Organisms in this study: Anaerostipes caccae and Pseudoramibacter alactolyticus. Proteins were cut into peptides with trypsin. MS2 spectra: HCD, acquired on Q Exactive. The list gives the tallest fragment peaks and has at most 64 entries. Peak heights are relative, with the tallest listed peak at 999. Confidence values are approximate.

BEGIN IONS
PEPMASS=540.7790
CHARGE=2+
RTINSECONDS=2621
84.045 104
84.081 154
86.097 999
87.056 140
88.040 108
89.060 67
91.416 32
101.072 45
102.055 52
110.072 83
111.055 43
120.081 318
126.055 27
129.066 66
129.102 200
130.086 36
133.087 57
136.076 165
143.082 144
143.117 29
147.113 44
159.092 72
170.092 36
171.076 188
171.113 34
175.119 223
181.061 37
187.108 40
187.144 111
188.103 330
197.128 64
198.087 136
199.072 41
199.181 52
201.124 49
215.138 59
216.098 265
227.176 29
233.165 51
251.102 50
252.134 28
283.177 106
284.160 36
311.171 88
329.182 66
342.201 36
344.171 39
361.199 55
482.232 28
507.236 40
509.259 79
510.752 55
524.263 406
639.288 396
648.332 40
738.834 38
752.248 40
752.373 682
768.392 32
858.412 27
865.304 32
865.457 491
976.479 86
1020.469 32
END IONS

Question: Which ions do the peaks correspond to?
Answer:
imm L/I	86.097
y5	752.373
y6	865.457
y3	524.263
y4	639.288
a2	188.103
b2	216.098
y1	175.119
imm Y	136.076
a1	87.056
b2-H2O	198.087
int. TL-CO	187.144
imm D	88.040
b3-H2O	311.171
imm W	159.092
b3	329.182
int. TL-H2O	197.128
int. TL	215.138
y2	361.199
int. LL-CO	199.181
b2-NH3	199.072
y3-NH3	507.236
y2-NH3	344.171
int. LLD	342.201
int. LL	227.176

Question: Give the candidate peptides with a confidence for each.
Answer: NTLLDYWR
Probability correct: 99%
Next best: nothing close

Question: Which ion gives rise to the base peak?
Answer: m/z 86.097: imm L/I, the immonium ion of leucine or isoleucine.

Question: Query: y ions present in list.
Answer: y1, y2, y3, y4, y5 and y6.

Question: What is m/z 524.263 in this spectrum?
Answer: The signal at m/z 524.263 corresponds to y3, namely the last 3 residues (YWR), charge 1+.

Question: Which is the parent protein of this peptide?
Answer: Threonine--tRNA ligase (thrS, B0MD04, Anaerostipes caccae), residues 273 to 280.